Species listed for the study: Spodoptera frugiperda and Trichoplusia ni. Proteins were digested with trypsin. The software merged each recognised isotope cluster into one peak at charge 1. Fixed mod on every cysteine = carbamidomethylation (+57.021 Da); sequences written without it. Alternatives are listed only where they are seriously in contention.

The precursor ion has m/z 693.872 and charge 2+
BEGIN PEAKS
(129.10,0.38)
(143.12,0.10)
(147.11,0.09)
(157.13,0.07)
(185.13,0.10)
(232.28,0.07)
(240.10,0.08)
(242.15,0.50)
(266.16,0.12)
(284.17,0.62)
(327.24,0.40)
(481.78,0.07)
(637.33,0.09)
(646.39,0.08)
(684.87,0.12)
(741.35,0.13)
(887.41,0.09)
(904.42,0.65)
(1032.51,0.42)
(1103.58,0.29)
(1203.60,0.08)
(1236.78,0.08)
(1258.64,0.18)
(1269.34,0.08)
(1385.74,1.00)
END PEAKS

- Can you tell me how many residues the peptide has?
  It contains 12 residues.

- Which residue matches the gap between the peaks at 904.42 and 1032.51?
  Difference 128.09, in line with lysine (K) (residue mass 128.09).

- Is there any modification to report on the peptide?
  Negative.

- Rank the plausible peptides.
  LAGIKYENVDHK (very strong)

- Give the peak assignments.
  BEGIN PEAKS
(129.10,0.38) [y1-H2O]
(143.12,0.10) [?]
(147.11,0.09) [y1]
(157.13,0.07) [a2]
(185.13,0.10) [b2]
(232.28,0.07) [?]
(240.10,0.08) [?]
(242.15,0.50) [b3]
(266.16,0.12) [y2-H2O]
(284.17,0.62) [y2]
(327.24,0.40) [?]
(481.78,0.07) [?]
(637.33,0.09) [y11(2+)]
(646.39,0.08) [b6]
(684.87,0.12) [p-H2O(2+)]
(741.35,0.13) [y6]
(887.41,0.09) [?]
(904.42,0.65) [y7]
(1032.51,0.42) [y8]
(1103.58,0.29) [b10]
(1203.60,0.08) [?]
(1236.78,0.08) [?]
(1258.64,0.18) [?]
(1269.34,0.08) [?]
(1385.74,1.00) [?]
END PEAKS

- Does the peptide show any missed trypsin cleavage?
  missed=1; after K5.

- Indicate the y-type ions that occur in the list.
  y1, y2, y6, y7, y8 and y11.